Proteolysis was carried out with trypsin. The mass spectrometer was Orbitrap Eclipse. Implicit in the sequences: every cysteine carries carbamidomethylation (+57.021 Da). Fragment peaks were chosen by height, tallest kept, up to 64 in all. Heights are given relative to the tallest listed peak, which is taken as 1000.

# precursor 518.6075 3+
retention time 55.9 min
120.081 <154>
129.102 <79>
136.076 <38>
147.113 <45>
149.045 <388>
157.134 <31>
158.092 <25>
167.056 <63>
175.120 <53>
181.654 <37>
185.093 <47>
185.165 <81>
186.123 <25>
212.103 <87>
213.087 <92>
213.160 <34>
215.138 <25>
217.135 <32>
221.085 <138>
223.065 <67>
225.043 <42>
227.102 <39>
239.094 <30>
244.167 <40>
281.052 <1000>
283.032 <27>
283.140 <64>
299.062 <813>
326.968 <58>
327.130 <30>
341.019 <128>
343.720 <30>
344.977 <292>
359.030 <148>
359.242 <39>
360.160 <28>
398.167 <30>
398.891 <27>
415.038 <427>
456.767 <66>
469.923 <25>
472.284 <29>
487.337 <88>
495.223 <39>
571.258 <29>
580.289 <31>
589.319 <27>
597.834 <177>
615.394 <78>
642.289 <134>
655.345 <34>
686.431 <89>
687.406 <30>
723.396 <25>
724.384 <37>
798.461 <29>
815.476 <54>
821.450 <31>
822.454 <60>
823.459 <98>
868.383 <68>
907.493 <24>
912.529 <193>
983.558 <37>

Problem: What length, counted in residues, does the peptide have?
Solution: 14 residues in total.

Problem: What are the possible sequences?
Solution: FPDPNAPEAQAIRK
Posterior probability: 99%

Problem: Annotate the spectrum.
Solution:
120.081 imm(F)
129.102 y1-H2O
147.113 y1
217.135 a2
244.167 y4++
283.140 int(PNA)
327.130 int(DPN)
343.720 y6++
360.160 b3
398.167 int(DPNA)
398.891 y11+++
456.767 y8++
487.337 y4
495.223 int(PDPNA)
571.258 b5
589.319 y11-NH3++
597.834 y11++
615.394 y5
642.289 b6
655.345 y12++
686.431 y6
815.476 y7
868.383 b8
912.529 y8
983.558 y9